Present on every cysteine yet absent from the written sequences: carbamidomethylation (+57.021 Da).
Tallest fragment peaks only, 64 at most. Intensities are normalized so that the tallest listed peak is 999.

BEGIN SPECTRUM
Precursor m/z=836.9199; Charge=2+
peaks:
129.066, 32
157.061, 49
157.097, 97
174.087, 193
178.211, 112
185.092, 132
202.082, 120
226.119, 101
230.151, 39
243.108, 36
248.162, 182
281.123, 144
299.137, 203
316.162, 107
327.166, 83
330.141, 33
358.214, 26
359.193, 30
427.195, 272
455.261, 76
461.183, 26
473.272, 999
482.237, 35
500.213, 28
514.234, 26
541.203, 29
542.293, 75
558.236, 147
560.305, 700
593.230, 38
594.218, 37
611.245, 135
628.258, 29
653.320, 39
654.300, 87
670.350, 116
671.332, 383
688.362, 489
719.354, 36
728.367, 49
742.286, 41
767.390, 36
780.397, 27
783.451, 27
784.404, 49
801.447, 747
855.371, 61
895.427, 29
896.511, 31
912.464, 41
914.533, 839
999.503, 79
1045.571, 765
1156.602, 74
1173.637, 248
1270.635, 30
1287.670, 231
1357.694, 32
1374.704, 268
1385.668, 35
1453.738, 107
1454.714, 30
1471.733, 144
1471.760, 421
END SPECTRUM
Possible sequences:
1) NSPSNQMLIQSPQTK 0.99
Formula: C69H117N21O25S | Mass error: +0.1 ppm | Share of listed intensity explained: 87% | Bond coverage: 11 of 14 | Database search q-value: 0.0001 | Taxon: Trichoplusia ni | Precursor neutral mass: 1671.825 Da
Matched peaks: 248.162 is y2, 473.272 is y4, 560.305 is y5, 688.362 is y6, 801.447 is y7, 914.533 is y8, 1045.571 is y9, 1173.637 is y10, 1287.670 is y11, 1374.704 is y12, 1471.760 is y13, 202.082 is b2, 299.137 is b3, 500.213 is b5, 230.151 is y2-18, 358.214 is y3-18, 359.193 is y3-17, 455.261 is y4-18, 542.293 is y5-18, 670.350 is y6-18, 671.332 is y6-17, 1156.602 is y10-17, 1270.635 is y11-17, 1453.738 is y13-18, 281.123 is b3-18, 611.245 is b6-17, 742.286 is b7-17, 855.371 is b8-17, 174.087 is a2, 157.097 is int. SP-28, 185.092 is int. SP, 226.119 is int. PQ, 243.108 is int. NQ, 327.166 is int. PQT, 330.141 is int. SNQ, 427.195 is int. PSNQ, 461.183 is int. SNQM, 558.236 is int. PSNQM

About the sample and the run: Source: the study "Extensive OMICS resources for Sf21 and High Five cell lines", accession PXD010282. The study covers Spodoptera frugiperda and Trichoplusia ni. Experimental condition: strain: High Five; material: cells; extract: tryptic peptides, high pH reversed-phase prefractionated; method: MaxQuant Andromeda peak list, HCD FTMS. Enzyme: trypsin. The software merged each recognised isotope cluster into one peak at charge 1.